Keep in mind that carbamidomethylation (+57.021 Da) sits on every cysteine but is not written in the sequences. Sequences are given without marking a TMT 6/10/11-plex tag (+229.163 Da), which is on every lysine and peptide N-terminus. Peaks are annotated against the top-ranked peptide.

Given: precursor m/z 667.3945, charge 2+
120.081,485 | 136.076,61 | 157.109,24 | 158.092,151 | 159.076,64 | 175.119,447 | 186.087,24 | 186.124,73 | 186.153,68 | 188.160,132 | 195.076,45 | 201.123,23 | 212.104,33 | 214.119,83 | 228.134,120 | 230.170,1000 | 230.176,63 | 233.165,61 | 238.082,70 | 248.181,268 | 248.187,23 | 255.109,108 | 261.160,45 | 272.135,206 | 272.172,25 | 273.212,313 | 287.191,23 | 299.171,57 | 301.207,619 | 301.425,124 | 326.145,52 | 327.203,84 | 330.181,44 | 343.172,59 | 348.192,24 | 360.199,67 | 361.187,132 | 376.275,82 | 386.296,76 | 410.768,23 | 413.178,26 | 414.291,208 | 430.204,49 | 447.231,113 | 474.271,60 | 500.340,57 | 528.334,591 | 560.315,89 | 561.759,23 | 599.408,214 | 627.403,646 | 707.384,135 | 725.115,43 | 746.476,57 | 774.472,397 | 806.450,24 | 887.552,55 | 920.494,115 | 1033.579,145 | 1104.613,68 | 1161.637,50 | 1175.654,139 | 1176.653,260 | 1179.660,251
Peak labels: [(175.119, "y1 +R"), (360.199, "y3 +AN"), (447.231, "y4 +S"), (560.315, "y5 +I"), (707.384, "y6 +F"), (806.450, "y7 +V"), (920.494, "y8 +N"), (1033.579, "y9 +I"), (301.207, "b1 +A"), (414.291, "b2 +I"), (528.334, "b3 +N"), (627.403, "b4 +V"), (774.472, "b5 +F"), (887.552, "b6 +I"), (157.109, "y1-18"), (158.092, "y1-17"), (272.135, "y2-17"), (343.172, "y3-17"), (430.204, "y4-17"), (273.212, "a1"), (386.296, "a2"), (500.340, "a3"), (599.408, "a4"), (746.476, "a5"), (159.076, "internal SA"), (186.087, "internal AN"), (186.124, "internal NV-28"), (201.123, "internal IS"), (214.119, "internal NV"), (228.134, "internal IN"), (233.165, "internal FI-28"), (261.160, "internal FI"), (327.203, "internal INV"), (330.181, "internal FIS-18"), (348.192, "internal FIS"), (361.187, "internal NVF"), (474.271, "internal INVF"), (120.081, "Imm-F"), (230.170, "intact tag")]
Candidate sequences:
1) AINVFISANR, probability 99%
Chemical formula: C57[13C]4H101N16[15N]O16; Theoretical neutral mass: 1332.7717 Da; Mass error: +2.1 ppm; Share of listed intensity explained: 77%; Bond coverage: 8 of 9; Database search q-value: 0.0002; Organism: Mus musculus; Precursor neutral mass: 1332.774 Da; Order taken from the database: A8-N9

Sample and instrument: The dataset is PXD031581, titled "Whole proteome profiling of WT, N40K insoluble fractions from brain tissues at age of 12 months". This one is from Mus musculus. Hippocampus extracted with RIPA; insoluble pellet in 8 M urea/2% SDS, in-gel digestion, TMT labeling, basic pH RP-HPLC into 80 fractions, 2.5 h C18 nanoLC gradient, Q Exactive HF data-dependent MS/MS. The enzyme used for digestion was trypsin. Fragmentation: HCD; instrument: Q Exactive HF.